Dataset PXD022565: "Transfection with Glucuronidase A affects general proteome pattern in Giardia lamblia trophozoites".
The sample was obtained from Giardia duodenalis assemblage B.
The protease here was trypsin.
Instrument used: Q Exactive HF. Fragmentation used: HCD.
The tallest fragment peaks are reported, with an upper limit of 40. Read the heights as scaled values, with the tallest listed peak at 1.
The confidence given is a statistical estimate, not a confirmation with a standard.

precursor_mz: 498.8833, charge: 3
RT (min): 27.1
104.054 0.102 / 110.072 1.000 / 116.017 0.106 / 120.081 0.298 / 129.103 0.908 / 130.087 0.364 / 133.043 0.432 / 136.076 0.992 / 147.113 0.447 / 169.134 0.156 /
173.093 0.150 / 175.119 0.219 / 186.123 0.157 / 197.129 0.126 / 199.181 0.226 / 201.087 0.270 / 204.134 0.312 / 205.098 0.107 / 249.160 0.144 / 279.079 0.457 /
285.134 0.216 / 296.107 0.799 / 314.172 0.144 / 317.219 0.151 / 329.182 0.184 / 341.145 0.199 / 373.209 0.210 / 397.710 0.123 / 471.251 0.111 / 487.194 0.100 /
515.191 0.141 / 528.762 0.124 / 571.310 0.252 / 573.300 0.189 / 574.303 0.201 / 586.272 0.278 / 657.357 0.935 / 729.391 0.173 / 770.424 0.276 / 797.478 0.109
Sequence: C[Carbamidomethyl]YDDFHPNELGK, 0.99
PTMs: carbamidomethylation on C1
Formula: C65H91N17O22S
Error: +2.4 ppm
Intensity explained: 69%
Bond coverage: 8 of 11
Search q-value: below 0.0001
Observed mass: 1493.628 Da
Order taken from the database: C1-Y2, P7-E9
Fragment annotation:
147.113 → y1 +K
204.134 → y2 +G
317.219 → y3 +L
657.357 → y6 +PNE
329.182 → y6^2
397.710 → y7^2 +H
471.251 → y8^2 +F
528.762 → y9^2 +D
586.272 → y10^2 +D
129.103 → y1-H2O
130.087 → y1-NH3
186.123 → y2-H2O
133.043 → a1
296.107 → a2
285.134 → internal-FH
341.145 → internal-PNE
515.191 → internal-DDFH
110.072 → H immonium
120.081 → F immonium
136.076 → Y immonium